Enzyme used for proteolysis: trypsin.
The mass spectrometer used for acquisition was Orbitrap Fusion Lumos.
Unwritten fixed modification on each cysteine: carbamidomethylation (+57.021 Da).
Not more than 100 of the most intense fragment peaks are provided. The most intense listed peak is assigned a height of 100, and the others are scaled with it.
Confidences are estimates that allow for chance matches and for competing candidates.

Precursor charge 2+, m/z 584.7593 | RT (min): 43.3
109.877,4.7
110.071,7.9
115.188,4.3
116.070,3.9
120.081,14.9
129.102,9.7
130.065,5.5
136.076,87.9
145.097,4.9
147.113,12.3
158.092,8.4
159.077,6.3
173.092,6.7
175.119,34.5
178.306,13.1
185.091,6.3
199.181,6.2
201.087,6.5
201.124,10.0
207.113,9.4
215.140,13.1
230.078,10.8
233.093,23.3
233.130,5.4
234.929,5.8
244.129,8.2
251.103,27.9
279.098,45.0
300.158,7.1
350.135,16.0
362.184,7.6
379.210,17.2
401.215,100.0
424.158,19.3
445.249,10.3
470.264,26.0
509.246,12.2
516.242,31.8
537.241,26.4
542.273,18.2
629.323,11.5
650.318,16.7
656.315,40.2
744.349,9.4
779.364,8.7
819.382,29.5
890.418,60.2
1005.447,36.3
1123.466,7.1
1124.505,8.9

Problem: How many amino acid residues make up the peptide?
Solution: Length: 9 residues.

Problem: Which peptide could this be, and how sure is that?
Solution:
#1 YDAYNYFGR, near certain

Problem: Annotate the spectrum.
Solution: 120.08 [imm F], 136.08 [imm Y], 158.09 [y1-NH3], 175.12 [y1], 251.10 [a2], 279.10 [b2], 350.14 [b3], 362.18 [y3-NH3], 379.21 [y3], 542.27 [y4], 656.32 [y5], 819.38 [y6], 890.42 [y7], 1005.45 [y8]